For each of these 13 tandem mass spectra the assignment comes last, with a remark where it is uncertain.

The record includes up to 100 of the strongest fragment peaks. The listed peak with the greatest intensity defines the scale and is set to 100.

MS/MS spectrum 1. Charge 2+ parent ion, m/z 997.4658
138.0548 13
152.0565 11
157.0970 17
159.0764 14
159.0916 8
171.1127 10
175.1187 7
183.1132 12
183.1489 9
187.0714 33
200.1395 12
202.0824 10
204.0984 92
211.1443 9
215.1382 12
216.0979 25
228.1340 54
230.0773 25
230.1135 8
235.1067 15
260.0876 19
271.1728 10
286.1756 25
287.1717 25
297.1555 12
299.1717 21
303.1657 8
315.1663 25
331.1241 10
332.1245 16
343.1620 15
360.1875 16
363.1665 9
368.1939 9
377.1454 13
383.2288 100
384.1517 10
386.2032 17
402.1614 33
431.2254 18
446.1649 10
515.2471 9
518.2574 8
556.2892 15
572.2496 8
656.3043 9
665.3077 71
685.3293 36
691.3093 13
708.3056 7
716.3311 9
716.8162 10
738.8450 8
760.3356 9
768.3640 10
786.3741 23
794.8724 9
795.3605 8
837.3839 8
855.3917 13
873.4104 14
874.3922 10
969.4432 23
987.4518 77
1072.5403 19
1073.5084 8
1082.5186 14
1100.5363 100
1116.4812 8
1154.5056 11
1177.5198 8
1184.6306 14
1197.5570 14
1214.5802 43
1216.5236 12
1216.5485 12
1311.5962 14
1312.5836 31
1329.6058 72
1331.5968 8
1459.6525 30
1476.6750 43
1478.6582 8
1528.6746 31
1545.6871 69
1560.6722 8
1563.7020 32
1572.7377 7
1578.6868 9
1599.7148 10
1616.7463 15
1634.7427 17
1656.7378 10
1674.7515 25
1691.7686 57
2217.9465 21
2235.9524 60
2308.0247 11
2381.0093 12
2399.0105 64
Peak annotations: int GV = 157.0970 | int TG = 159.0764 | int VA = 171.1127 | y2-NH3 = 187.0714 | int NI-CO = 200.1395 | int SN = 202.0824 | y2 = 204.0984 | b2 = 215.1382 | int SAG = 216.0979 | int NI = 228.1340 | int ND = 230.0773 | int FS = 235.1067 | int SNI-H2O = 297.1555 | int AGVA = 299.1717 | y3 = 303.1657 | int SNI = 315.1663 | y4-NH3 = 343.1620 | y4 = 360.1875 | int FSAG = 363.1665 | int NDF = 377.1454 | y5 = 431.2254 | y6 = 518.2574 | b5 = 556.2892 | b12-H2O²⁺ = 656.3043 | b12²⁺ = 665.3077 | b6 = 685.3293 | b13²⁺ = 738.8450 | b7-H2O = 768.3640 | b7 = 786.3741 | b16-H2O²⁺ = 837.3839 | b8-H2O = 855.3917 | b8 = 873.4104 | b9-H2O = 969.4432 | b9 = 987.4518 | a10 = 1072.5403 | b10-H2O = 1082.5186 | b10 = 1100.5363 | b11-NH3 = 1197.5570 | b11 = 1214.5802 | b12-H2O = 1311.5962 | b12-NH3 = 1312.5836 | b12 = 1329.6058 | b13-NH3 = 1459.6525 | b13 = 1476.6750 | b14-H2O = 1545.6871 | b14 = 1563.7020 | b15-H2O = 1616.7463 | b15 = 1634.7427 | b16-NH3 = 1674.7515 | b16 = 1691.7686
Top candidate: LTGFHETSNINDFSAGVAN (0.99)
Molecular formula: C86H128N24O31 | Precursor mass error: -0.3 ppm | Bonds covered: 14 of 18 | Termini: one end was not made by the enzyme

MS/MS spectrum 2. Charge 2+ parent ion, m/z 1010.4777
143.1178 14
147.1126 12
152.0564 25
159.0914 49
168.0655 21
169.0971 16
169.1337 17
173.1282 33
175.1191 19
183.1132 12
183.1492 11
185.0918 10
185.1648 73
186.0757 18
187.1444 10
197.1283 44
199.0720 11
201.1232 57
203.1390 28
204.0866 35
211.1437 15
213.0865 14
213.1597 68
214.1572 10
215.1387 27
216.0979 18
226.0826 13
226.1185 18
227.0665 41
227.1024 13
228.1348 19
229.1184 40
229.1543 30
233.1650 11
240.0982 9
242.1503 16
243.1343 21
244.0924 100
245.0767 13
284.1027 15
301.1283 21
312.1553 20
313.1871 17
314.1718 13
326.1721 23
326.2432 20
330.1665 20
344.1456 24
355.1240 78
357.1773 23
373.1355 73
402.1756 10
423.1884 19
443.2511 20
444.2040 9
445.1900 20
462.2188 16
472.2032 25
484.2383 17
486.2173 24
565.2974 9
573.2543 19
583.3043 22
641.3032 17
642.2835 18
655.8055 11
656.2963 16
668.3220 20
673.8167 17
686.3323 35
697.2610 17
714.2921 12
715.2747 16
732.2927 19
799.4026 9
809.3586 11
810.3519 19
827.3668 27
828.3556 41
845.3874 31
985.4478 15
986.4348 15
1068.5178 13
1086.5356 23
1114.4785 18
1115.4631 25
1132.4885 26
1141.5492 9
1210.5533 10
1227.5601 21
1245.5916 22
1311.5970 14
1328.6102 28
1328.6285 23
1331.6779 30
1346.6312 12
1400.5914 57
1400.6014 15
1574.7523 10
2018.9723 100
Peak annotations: imm. W = 159.0914 | y2 = 203.1390 | b2-NH3 = 284.1027 | b2 = 301.1283 | y3-H2O = 313.1871 | y3-NH3 = 314.1718 | b3 = 402.1756 | b6-H2O = 714.2921 | b6-NH3 = 715.2747 | b6 = 732.2927 | b7-H2O = 827.3668 | b7-NH3 = 828.3556 | b7 = 845.3874 | b9-H2O = 985.4478 | b9-NH3 = 986.4348 | b10-H2O = 1114.4785 | b10-NH3 = 1115.4631 | b10 = 1132.4885 | b11-H2O = 1227.5601 | b11 = 1245.5916 | b12-H2O = 1328.6102 | b12 = 1346.6312 | b14 = 1574.7523
Top candidate: WNTDNTLGTEITVEDQLA (0.99)
Molecular formula: C86H134N22O34 | Precursor mass error: -1.2 ppm | Bonds covered: 9 of 17 | Termini: one end was not made by the enzyme

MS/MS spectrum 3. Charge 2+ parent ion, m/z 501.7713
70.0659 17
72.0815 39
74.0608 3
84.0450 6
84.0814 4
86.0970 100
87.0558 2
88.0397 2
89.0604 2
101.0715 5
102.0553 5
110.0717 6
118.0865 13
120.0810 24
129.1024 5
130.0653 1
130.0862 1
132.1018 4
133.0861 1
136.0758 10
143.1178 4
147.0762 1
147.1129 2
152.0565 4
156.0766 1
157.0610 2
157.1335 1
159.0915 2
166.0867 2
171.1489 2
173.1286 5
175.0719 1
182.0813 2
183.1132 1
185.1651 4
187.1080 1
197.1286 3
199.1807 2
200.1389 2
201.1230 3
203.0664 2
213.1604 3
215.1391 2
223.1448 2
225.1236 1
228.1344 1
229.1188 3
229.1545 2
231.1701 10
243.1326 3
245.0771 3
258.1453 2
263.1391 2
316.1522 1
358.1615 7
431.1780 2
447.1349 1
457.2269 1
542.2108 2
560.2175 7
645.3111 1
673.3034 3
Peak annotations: imm. V = 72.0815 | imm. E-H2O = 84.0450 | imm. L/I = 86.0970 | imm. D = 88.0397 | imm. E = 102.0553 | y1 = 118.0865 | a2 = 175.0719 | int DI-CO = 201.1230 | b2 = 203.0664 | y2-H2O = 213.1604 | int EI-CO = 215.1391 | int EI-H2O = 225.1236 | int DI = 229.1188 | y2 = 231.1701 | int EI = 243.1326 | int DE = 245.0771 | b3 = 316.1522 | int IDE = 358.1615 | b4 = 431.1780 | int DEIV = 457.2269 | b5-H2O = 542.2108 | b5 = 560.2175 | a6 = 645.3111 | b6 = 673.3034
Top candidate: SDIDEIVLV (0.90)
Molecular formula: C44H75N9O17 | Precursor mass error: -0.0 ppm | Bonds covered: 7 of 8 | Termini: one end was not made by the enzyme

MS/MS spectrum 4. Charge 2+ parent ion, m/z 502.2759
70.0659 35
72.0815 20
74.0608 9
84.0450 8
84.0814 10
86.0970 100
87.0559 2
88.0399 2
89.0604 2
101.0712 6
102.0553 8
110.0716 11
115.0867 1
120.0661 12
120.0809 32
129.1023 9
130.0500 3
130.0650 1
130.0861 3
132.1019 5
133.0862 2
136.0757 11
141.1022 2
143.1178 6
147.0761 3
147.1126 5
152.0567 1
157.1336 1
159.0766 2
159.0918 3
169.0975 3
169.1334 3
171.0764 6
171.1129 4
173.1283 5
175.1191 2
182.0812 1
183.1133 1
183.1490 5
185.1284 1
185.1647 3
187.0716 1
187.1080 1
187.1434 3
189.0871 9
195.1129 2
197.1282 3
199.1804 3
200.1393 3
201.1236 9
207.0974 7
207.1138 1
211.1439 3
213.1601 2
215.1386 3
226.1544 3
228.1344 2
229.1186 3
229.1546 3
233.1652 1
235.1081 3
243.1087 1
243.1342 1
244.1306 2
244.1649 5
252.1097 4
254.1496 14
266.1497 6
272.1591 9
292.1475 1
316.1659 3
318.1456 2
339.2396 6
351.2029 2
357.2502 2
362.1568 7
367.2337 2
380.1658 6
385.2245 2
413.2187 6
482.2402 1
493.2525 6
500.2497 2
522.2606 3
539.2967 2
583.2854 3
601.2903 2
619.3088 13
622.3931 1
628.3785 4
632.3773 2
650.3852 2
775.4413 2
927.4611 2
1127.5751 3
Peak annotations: imm. P = 70.0659 | imm. T = 74.0608 | imm. L/I = 86.0970 | y1-H2O = 102.0553 | y1 = 120.0661 | imm. F = 120.0809 | int PA-CO = 141.1022 | a2 = 143.1178 | int GT = 159.0766 | int PA = 169.0975 | b2 = 171.1129 | int LP-CO = 183.1490 | int TL-CO = 187.1434 | y2-H2O = 189.0871 | int PP = 195.1129 | int TL-H2O = 197.1282 | y2 = 207.0974 | int FS-CO = 207.1138 | int LP = 211.1439 | int TL = 215.1386 | int FS = 235.1081 | a3 = 244.1649 | b3-H2O = 254.1496 | int PPA = 266.1497 | b3 = 272.1591 | int PAF = 316.1659 | b4-H2O = 367.2337 | int PPAF = 413.2187 | int PPAFS = 500.2497 | y5 = 522.2606 | y6-H2O = 601.2903 | y6 = 619.3088 | a7 = 622.3931 | b7-H2O = 632.3773 | b7 = 650.3852
Top candidate: LGTLPPAFST (0.99)
Molecular formula: C47H74N10O14 | Precursor mass error: -1.3 ppm | Bonds covered: 7 of 9 | Termini: one end was not made by the enzyme

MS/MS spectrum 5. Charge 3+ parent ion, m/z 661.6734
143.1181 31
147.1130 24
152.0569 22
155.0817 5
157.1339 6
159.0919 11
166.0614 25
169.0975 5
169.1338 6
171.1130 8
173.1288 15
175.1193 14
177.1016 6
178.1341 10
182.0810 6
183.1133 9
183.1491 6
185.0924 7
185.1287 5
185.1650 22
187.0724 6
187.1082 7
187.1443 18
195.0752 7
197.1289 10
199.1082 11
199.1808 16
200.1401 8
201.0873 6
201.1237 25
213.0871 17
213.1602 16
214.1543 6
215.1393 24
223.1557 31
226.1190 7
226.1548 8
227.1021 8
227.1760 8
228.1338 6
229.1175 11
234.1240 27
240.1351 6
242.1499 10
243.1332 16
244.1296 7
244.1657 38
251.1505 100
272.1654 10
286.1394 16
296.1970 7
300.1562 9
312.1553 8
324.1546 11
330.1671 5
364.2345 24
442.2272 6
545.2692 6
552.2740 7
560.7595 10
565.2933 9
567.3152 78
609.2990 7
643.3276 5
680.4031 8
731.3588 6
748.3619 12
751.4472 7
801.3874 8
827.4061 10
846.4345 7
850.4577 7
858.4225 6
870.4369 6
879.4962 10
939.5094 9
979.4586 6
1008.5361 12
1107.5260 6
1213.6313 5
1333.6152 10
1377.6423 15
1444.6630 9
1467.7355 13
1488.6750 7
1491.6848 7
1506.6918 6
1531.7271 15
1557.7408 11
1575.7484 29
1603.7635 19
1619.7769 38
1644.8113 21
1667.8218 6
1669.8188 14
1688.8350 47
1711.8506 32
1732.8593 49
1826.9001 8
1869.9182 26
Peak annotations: no assignments
Top candidate: unassigned

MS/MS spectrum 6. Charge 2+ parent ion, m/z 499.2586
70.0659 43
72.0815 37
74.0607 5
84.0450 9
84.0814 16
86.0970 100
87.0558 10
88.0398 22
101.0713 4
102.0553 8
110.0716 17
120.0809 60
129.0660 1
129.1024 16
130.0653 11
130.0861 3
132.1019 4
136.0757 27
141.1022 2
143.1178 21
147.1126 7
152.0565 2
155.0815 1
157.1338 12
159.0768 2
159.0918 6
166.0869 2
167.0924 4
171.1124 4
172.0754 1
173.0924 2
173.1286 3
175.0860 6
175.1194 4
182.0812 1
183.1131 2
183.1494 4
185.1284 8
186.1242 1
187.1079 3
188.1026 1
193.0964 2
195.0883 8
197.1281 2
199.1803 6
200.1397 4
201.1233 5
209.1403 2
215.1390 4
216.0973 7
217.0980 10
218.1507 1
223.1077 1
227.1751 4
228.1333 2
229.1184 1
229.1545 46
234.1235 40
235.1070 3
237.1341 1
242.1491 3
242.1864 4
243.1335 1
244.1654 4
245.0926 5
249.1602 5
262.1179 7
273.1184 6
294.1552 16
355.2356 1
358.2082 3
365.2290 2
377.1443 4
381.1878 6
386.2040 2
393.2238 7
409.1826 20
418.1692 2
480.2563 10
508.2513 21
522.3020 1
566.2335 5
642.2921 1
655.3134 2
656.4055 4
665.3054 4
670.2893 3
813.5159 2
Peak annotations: imm. P = 70.0659 | imm. V = 72.0815 | imm. L/I = 86.0970 | a1 = 87.0558 | imm. D = 88.0398 | imm. H = 110.0716 | imm. F = 120.0809 | y1 = 132.1019 | int GH-CO = 167.0924 | int GH = 195.0883 | int VP = 197.1281 | int HV-CO = 209.1403 | y2 = 229.1545 | a2 = 234.1235 | int HV = 237.1341 | b2-NH3 = 245.0926 | b2 = 262.1179 | int VGH = 294.1552 | b3 = 377.1443 | int VGHV = 393.2238 | int DVGH = 409.1826 | y5 = 522.3020 | b6 = 670.2893
Top candidate: NFDVGHVPI (0.45)

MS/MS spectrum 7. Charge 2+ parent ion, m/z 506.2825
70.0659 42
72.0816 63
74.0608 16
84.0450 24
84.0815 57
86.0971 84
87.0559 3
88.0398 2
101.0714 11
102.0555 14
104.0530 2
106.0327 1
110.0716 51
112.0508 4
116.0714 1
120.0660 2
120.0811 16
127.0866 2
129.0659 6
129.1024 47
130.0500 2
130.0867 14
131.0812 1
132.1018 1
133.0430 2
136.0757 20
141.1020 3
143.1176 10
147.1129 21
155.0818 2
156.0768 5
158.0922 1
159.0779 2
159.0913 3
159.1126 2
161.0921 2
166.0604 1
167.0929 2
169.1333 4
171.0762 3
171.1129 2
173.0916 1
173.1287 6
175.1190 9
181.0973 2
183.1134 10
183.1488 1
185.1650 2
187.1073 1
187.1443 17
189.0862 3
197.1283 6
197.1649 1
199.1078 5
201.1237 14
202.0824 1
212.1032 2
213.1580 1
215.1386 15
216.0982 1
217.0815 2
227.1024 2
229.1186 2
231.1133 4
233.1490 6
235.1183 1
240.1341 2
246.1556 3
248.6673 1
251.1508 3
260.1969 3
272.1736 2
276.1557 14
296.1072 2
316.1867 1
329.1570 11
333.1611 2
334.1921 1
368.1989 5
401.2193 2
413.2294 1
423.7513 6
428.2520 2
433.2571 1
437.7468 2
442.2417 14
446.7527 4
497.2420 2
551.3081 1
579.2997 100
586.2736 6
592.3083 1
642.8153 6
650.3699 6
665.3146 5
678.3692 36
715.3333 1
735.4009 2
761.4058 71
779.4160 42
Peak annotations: imm. V = 72.0816 | imm. T = 74.0608 | imm. L/I = 86.0971 | imm. D = 88.0398 | y1-H2O = 102.0555 | imm. H = 110.0716 | y1 = 120.0660 | int VT-CO = 173.1287 | int VT-H2O = 183.1134 | int VT = 201.1237 | y2-H2O = 215.1386 | int DL = 229.1186 | y2 = 233.1490 | int LH = 251.1508 | y3-H2O = 316.1867 | b3 = 329.1570 | y3 = 334.1921 | b8-H2O²⁺ = 437.7468 | b4 = 442.2417 | b8²⁺ = 446.7527 | a5 = 551.3081 | b5 = 579.2997 | a6 = 650.3699 | b6 = 678.3692 | b7-H2O = 761.4058 | b7 = 779.4160
Top candidate: RGDLHVTLT (0.98)
Molecular formula: C43H74N14O14 | Precursor mass error: -0.4 ppm | Bonds covered: 6 of 8 | Termini: one end was not made by the enzyme

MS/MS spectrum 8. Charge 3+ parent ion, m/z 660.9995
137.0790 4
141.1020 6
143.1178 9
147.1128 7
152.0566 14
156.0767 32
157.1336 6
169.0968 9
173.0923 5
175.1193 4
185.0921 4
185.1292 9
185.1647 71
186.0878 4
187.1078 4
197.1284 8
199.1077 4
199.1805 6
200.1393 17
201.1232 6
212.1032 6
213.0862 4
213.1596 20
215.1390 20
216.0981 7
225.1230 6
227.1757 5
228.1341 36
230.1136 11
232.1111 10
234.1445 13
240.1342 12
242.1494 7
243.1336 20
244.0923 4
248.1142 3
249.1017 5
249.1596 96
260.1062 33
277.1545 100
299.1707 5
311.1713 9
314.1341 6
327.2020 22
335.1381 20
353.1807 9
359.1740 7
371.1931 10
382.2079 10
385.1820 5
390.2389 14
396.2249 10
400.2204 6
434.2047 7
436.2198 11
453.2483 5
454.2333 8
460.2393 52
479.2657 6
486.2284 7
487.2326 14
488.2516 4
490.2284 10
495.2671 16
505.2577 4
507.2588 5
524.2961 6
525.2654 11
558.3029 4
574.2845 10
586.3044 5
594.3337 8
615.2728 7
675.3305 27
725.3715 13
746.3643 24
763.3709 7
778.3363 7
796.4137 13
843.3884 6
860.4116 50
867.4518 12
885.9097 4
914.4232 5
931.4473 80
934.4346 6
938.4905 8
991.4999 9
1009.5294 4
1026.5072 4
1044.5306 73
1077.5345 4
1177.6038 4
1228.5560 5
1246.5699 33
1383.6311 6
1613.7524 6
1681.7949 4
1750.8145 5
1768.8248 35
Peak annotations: y1 = 156.0767 | a2 = 185.1647 | b2 = 213.1596 | y3 = 385.1820 | y4 = 486.2284 | y5 = 615.2728 | y6 = 778.3363 | y8 = 934.4346 | y12-H2O = 1228.5560 | y12 = 1246.5699 | y13 = 1383.6311 | y16 = 1681.7949 | y17-H2O = 1750.8145 | y17 = 1768.8248
Top candidate: LVSGIQHPGSAGVYETTQH (0.80)

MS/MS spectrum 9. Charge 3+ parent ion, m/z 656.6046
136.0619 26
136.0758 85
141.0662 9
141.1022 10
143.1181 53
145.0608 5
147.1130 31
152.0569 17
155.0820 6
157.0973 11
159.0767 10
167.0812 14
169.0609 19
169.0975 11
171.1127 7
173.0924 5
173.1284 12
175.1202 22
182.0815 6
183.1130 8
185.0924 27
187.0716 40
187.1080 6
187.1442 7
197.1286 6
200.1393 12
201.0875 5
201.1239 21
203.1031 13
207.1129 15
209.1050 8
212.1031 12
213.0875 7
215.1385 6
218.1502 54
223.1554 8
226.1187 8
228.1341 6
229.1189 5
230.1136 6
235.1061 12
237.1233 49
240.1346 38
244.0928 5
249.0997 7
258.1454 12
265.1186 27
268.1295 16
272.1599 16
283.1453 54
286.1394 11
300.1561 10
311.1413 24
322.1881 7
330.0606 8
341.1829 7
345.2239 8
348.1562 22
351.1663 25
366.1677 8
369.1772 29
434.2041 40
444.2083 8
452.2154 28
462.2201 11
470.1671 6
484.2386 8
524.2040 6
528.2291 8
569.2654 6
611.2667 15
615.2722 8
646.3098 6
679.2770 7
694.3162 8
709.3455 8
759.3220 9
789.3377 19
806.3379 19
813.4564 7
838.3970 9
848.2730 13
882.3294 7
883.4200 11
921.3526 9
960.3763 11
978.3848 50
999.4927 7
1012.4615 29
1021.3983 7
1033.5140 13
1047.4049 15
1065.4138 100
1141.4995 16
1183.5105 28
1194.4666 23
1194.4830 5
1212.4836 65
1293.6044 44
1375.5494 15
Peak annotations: imm. Y = 136.0758 | y1 = 147.1130 | a2 = 159.0767 | b2-H2O = 169.0609 | b2 = 187.0716 | y2-H2O = 200.1393 | y2-NH3 = 201.1239 | y2 = 218.1502 | a3 = 258.1454 | b3-H2O = 268.1295 | b3 = 286.1394 | int TTY-H2O = 348.1562 | int TTY = 366.1677 | b4-H2O = 369.1772 | y4-H2O = 444.2083 | y4 = 462.2201 | b12 = 1375.5494
Top candidate: EGVTTYFSGD(cam)C(cam)TMEDAK (0.25) / EGVTTYFSGDC(cam)TM(cam)EDAK (0.15)

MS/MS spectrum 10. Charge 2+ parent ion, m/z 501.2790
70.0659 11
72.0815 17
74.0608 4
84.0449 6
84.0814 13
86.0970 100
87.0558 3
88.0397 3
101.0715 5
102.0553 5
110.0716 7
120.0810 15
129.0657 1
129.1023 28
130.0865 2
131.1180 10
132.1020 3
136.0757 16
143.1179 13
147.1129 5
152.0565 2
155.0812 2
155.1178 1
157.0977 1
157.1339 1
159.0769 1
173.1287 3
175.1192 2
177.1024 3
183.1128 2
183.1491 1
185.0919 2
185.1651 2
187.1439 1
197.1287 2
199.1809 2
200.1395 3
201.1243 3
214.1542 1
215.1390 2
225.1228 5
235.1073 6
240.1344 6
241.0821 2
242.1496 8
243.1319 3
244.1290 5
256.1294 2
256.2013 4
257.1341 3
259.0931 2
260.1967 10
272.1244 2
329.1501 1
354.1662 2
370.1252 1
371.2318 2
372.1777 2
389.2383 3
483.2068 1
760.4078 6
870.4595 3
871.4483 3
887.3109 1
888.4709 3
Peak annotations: imm. E-H2O = 84.0449 | imm. K-NH3 = 84.0814 | imm. L/I = 86.0970 | imm. Q = 101.0715 | imm. E = 102.0553 | y1 = 132.1020 | a2 = 214.1542 | b2-NH3 = 225.1228 | b2 = 242.1496 | y2 = 260.1967 | b3-NH3 = 354.1662 | y3-H2O = 371.2318 | int EEL = 372.1777 | y3 = 389.2383 | b4-NH3 = 483.2068 | y6 = 760.4078 | b7 = 870.4595 | y7-NH3 = 871.4483 | y7 = 888.4709
Top candidate: IQEELEKL (0.98)
Molecular formula: C44H76N10O16 | Precursor mass error: -0.6 ppm | Bonds covered: 5 of 7 | Termini: one end was not made by the enzyme

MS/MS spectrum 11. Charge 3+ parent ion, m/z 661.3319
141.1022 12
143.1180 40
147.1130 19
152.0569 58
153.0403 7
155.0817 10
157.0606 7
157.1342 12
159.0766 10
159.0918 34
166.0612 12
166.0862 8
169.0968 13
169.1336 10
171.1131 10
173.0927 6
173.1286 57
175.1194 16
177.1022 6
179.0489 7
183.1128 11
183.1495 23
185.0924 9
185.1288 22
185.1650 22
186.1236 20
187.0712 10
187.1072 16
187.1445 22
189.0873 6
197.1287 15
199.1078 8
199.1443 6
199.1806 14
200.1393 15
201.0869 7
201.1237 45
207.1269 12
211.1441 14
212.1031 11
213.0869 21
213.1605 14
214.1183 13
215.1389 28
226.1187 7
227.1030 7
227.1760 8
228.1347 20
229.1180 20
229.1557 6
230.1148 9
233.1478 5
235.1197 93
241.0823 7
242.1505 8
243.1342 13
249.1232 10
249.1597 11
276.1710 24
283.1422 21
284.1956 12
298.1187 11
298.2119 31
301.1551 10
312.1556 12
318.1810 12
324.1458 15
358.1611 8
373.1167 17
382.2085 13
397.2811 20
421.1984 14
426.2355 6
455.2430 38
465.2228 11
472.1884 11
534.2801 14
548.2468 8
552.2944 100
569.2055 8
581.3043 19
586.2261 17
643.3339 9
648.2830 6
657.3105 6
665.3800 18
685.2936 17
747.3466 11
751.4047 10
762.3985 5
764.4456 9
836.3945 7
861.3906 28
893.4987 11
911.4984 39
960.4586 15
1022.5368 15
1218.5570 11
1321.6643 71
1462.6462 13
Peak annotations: imm. W = 159.0918 | b2 = 276.1710 | y2 = 318.1810 | y3 = 455.2430 | y4-H2O = 534.2801 | y4 = 552.2944 | b5 = 648.2830 | y5 = 665.3800 | b6 = 747.3466 | y6 = 764.4456 | b7 = 861.3906 | y7 = 893.4987 | b8 = 960.4586 | y8 = 1022.5368 | b10 = 1218.5570
Top candidate: FKPDC(cam)VNVEEVLPHWL (0.99)
Molecular formula: C92H136N22O25S | Precursor mass error: -1.5 ppm | Bonds covered: 11 of 15 | Termini: one end was not made by the enzyme

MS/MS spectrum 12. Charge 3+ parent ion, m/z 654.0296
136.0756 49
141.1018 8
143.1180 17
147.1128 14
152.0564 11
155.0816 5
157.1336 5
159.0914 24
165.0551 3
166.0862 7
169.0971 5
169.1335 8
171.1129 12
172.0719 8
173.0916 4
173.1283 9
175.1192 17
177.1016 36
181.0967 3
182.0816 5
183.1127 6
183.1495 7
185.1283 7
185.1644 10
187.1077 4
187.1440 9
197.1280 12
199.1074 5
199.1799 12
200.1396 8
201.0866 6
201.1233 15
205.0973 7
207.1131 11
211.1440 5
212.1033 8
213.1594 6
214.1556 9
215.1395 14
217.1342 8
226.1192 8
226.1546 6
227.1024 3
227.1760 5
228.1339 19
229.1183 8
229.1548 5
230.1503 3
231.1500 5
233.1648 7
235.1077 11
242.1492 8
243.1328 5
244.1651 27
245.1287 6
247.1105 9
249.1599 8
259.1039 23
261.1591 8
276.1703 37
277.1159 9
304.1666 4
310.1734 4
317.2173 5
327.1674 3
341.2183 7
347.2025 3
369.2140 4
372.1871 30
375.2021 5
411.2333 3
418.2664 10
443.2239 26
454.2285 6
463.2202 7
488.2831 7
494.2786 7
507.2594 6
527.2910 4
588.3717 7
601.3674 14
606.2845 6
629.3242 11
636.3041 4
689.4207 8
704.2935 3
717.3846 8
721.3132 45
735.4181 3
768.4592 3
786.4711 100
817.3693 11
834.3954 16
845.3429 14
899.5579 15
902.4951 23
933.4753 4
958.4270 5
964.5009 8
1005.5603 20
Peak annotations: imm. Y = 136.0756 | y1 = 147.1128 | y4-NH3²⁺ = 201.1233 | b2 = 259.1039 | y3 = 317.2173 | int IVQ = 341.2183 | int LPTG = 369.2140 | b3 = 372.1871 | y4 = 418.2664 | b4 = 443.2239 | int LAYD = 463.2202 | y6 = 588.3717 | b5 = 606.2845 | y7 = 689.4207 | b6-NH3 = 704.2935 | b6 = 721.3132 | y8-H2O = 768.4592 | y8 = 786.4711 | b7-NH3 = 817.3693 | b7 = 834.3954 | y9 = 899.5579 | b8 = 933.4753
Top candidate: (cam)-SNLAYDIVQLPTGLTGIK (0.75)

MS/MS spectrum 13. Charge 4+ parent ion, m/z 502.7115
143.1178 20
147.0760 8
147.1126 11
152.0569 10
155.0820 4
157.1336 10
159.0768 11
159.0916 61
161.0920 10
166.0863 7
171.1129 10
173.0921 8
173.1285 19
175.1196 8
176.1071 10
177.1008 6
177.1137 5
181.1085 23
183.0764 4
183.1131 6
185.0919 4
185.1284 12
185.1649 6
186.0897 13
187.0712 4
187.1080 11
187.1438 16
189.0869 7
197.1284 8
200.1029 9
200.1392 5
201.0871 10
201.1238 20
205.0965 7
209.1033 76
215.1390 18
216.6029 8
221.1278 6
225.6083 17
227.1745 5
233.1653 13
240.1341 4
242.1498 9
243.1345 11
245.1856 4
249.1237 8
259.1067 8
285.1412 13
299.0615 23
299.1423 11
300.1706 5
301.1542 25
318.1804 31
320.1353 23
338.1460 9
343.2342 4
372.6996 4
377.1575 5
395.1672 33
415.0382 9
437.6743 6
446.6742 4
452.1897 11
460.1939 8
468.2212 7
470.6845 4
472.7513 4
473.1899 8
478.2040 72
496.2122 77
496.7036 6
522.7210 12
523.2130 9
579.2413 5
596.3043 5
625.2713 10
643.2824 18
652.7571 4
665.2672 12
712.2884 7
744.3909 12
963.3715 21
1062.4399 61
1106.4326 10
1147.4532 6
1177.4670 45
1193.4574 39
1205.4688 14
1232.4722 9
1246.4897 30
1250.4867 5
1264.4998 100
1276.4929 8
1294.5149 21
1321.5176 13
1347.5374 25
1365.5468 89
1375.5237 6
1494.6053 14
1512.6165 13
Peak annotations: no assignments
Top candidate: unidentified

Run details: Sample from Mus musculus. Islets (~100 per mouse) lysed in RIPA, ethanol-precipitated, reduced/alkylated (TCEP/CAA), trypsin digested; nanoLC on 50 cm C18 column, 180 min gradient, Q Exactive Plus, top-10 data-dependent HCD, triplicate injections. Proteolysis: trypsin. Fragment peaks have been charge-reduced to 1+ wherever their charge could be determined.